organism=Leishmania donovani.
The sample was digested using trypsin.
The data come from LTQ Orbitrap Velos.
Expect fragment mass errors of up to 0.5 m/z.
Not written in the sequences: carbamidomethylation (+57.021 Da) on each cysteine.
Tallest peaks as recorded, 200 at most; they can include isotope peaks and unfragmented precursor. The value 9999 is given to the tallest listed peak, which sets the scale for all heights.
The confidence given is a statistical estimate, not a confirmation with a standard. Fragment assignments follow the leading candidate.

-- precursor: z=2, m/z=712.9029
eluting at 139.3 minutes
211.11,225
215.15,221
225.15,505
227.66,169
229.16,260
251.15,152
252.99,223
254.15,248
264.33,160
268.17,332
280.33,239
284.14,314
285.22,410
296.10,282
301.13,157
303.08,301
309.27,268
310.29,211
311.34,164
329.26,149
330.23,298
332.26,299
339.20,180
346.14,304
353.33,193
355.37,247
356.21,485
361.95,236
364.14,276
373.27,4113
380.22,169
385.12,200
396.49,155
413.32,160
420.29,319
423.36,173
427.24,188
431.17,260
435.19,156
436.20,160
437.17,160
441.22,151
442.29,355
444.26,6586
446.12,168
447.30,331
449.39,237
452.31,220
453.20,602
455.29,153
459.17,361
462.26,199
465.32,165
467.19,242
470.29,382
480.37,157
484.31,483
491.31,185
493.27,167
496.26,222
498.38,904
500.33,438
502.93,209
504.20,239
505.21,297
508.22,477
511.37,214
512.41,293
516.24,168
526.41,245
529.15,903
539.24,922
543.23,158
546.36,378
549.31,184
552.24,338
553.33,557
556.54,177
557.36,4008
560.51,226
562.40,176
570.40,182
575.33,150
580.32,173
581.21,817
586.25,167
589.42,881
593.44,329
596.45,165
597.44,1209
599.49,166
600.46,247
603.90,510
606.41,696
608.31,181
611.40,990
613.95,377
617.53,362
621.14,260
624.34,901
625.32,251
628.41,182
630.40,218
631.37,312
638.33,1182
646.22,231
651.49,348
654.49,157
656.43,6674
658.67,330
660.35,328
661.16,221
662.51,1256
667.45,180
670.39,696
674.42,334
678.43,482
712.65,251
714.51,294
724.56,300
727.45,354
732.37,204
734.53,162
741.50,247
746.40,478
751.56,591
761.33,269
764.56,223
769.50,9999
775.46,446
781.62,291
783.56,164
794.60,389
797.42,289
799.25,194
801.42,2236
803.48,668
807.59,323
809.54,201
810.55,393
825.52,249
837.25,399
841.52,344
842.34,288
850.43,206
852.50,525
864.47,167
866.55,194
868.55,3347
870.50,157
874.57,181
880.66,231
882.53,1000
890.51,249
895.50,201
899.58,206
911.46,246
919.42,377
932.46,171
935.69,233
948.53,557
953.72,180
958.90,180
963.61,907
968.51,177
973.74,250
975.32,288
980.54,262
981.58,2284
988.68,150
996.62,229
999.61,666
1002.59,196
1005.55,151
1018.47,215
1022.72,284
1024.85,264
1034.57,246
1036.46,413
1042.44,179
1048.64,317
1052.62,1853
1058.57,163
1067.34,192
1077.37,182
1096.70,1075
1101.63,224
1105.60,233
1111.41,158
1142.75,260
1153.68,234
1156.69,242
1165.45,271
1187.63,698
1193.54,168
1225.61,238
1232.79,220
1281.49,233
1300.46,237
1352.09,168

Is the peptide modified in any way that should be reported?
No, none.

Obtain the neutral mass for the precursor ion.
Result 1423.791 Da; calc: (m/z − 1.00728) × 2.

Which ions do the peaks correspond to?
[(373.27, "y3 +PTR"), (444.26, "y4 +A"), (557.36, "y5 +L"), (656.43, "y6 +V"), (769.50, "y7 +I"), (868.55, "y8 +V"), (999.61, "y9 +M"), (1096.70, "y10 +P"), (1153.68, "y11 +G"), (981.58, "b10"), (1052.62, "b11 +A"), (356.21, "y3-NH3"), (254.15, "b3-H2O"), (539.24, "b6-H2O"), (638.33, "b7-H2O"), (963.61, "b10-H2O"), (1034.57, "b11-H2O"), (1232.79, "b13-H2O"), (529.15, "a6")]

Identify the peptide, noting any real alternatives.
VGDGPMVIVLAPTR, 0.99

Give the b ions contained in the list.
b10 and b11.

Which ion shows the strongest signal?
That's y7 at m/z 769.50, in other words the last 7 residues (IVLAPTR), charge 1+.

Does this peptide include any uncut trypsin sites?
Count: 0.